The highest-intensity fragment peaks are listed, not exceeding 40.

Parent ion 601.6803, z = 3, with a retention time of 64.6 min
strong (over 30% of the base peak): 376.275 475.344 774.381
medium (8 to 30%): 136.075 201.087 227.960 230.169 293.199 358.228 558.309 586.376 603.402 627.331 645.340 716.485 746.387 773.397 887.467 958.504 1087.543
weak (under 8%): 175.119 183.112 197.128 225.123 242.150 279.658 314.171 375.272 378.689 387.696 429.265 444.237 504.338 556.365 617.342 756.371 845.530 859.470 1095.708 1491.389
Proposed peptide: [+229.1629]-QAESQ[+0.9840]IAELQVK[+229.1629]
Posterior probability: 0.99
Monoisotopic mass: 1802.0191 Da; Error: -0.0 ppm; Share of listed intensity explained: 81%; Bonds covered: 11 of 11; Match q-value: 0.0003; Observed mass: 1802.019 Da; Order not shown by the fragments: none
Ion assignments: b5 774.381 | y1 376.275 | y2 475.344 | y3 603.402 | whole tag 230.169 | b6 887.467 | b3 558.309 | b4 645.340 | b7 958.504 | a5 746.387 | y3-NH3 586.376 | b8 1087.543 | b4-H2O 627.331 | int. AE 201.087 | b1 358.228 | y4 716.485 | b2 429.265 | int. LQ 242.150 | b5-H2O 756.371 | y5 845.530 | a6 859.470 | int. Q[+0.9840]IA 314.171 | a4 617.342

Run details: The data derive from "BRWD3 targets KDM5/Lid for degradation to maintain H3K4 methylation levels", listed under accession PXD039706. The sample originates from Drosophila melanogaster. Experimental condition: material: embryos; time: 18-24 h after egg laying; extract: anti-HA immunoprecipitation; mixed conditions: BRWD3-HA IP and Oregon-R control IP, 3 replicates each. Proteins were digested with trypsin. MS2 spectra: HCD, acquired on Orbitrap Fusion.